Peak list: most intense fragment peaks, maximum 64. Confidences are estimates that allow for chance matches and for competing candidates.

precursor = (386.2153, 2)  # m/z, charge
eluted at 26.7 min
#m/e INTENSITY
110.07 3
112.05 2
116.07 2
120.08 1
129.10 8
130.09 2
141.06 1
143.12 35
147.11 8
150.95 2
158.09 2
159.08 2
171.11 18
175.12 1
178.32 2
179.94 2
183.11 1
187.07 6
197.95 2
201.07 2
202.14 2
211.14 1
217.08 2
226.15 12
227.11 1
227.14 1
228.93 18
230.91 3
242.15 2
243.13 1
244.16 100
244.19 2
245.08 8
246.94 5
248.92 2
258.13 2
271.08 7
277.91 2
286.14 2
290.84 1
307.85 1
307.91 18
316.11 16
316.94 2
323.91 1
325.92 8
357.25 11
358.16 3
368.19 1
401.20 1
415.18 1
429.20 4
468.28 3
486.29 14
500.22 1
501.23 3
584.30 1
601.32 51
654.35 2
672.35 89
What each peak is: 147.11 [y1]; 244.16 [y2]; 357.25 [y3]; 486.29 [y4]; 601.32 [y5]; 672.35 [y6]; 171.11 [b2]; 286.14 [b3]; 415.18 [b4]; 129.10 [y1-H2O]; 130.09 [y1-NH3]; 226.15 [y2-H2O]; 227.14 [y2-NH3]; 468.28 [y4-H2O]; 584.30 [y5-NH3]; 654.35 [y6-H2O]; 143.12 [a2]; 159.08 [AD-CO internal]; 187.07 [AD internal]; 211.14 [LP internal]; 217.08 [DE-CO internal]; 243.13 [EL internal]; 245.08 [DE internal]; 316.11 [ADE internal]; 358.16 [DEL internal]; 429.20 [ADEL internal]
Best hit: VADELPK, 99%
Formula: C34H58N8O12
Bonds covered: 6 of 6
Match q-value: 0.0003
Neutral mass: 770.416 Da

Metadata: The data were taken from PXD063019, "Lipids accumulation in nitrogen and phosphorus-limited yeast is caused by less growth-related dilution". Organisms in this study: Yarrowia lipolytica and Rhodotorula toruloides. Recorded for this sample: strain: IFO0880; material: cells; method: label-free data-dependent acquisition, Orbitrap Fusion Lumos. The digestion used trypsin. Fragmentation type: HCD.